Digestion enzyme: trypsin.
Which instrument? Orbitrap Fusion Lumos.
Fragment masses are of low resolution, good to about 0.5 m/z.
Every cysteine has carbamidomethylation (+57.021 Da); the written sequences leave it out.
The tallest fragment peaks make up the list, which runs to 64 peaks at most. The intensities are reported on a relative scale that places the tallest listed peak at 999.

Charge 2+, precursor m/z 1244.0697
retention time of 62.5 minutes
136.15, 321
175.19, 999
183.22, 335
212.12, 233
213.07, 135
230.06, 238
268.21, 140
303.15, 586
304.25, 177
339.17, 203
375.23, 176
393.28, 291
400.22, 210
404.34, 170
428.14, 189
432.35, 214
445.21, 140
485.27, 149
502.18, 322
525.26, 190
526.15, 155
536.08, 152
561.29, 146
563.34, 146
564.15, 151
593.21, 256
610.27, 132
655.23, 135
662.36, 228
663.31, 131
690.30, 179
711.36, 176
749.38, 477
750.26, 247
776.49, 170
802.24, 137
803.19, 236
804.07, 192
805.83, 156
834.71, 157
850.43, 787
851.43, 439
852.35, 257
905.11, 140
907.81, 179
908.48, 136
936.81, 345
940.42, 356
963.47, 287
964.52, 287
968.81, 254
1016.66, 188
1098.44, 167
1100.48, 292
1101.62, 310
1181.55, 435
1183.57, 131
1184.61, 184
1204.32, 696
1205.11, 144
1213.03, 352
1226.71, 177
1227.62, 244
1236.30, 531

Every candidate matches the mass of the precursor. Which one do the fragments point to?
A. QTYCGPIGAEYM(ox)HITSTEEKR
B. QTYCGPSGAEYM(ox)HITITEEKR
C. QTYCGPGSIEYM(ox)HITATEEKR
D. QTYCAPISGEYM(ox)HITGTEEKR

The peptide is QTYCGPIGAEYM(ox)HITSTEEKR (A). The b and y ion matches total 14 for A, 11 for B, 12 for C and 9 for D.

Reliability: confident, 99%
Marked peaks: y1 at 175.19, y7 at 850.43, y2 at 303.15, y6 at 749.38, y7 13C at 851.43, immonium Y at 136.15, y9 at 1100.48, b3 at 393.28, y8 at 963.47, b5-NH3 at 593.21, y6 13C at 750.26, b2 at 230.06, b2-H2O at 212.12, y5 at 662.36, y3 at 432.35, a4 at 525.26, b6-NH3 at 690.30, b3-H2O at 375.23, y13(2+) at 805.83, b4-NH3 at 536.08, y4 at 561.29, b7-H2O at 802.24, b5 at 610.27